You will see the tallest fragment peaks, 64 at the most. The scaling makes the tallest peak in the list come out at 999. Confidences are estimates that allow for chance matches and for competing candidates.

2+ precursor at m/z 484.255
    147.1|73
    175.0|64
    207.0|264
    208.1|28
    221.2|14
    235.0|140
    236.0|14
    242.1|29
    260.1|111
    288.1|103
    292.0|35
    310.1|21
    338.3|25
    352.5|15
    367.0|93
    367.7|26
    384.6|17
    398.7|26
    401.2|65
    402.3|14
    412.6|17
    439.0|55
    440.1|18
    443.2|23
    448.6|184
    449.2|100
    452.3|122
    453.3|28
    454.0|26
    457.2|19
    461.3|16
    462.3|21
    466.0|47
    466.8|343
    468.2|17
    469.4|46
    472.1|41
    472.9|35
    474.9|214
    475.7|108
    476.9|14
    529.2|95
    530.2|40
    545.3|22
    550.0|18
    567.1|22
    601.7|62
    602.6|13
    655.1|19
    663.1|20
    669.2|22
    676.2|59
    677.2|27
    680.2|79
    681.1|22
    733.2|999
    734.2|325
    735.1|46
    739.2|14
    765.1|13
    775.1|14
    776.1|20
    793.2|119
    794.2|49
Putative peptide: AYGM(ox)QLLR
Est. probability: 99%
Next best: none
PTMs: oxidation on M4
Chemical formula: C42H70N12O12S
Calculated mass: 966.4957 Da
Bonds covered: 7 of 7
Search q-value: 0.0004
Protein match: Lactoylglutathione lyase (KP509_04G088800, A0A8T2V280)
Precursor neutral mass: 966.495 Da
Order not shown by the fragments: none
Assignments: 175.0 y1, 207.0 a2, 235.0 b2, 288.1 y2, 292.0 b3, 367.0 y6++, 401.2 y3, 402.3 y3 M+1, 439.0 b4, 440.1 b4 M+1, 448.6 y7++, 474.9 precursor-H2O++, 529.2 y4, 530.2 y4 M+1, 567.1 b5, 676.2 y5, 677.2 y5 M+1, 680.2 b6, 681.1 b6 M+1, 733.2 y6, 734.2 y6 M+1, 793.2 b7, 794.2 b7 M+1

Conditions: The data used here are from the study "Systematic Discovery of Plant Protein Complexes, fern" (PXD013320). The analysed material came from Ceratopteris richardii. Sample details: run type: fraction series; material: frond extract; extract: native extract, size exclusion chromatography. The digestion used trypsin. Tandem mass spectra were obtained on Orbitrap Fusion. Fragment tolerance: 0.5 m/z.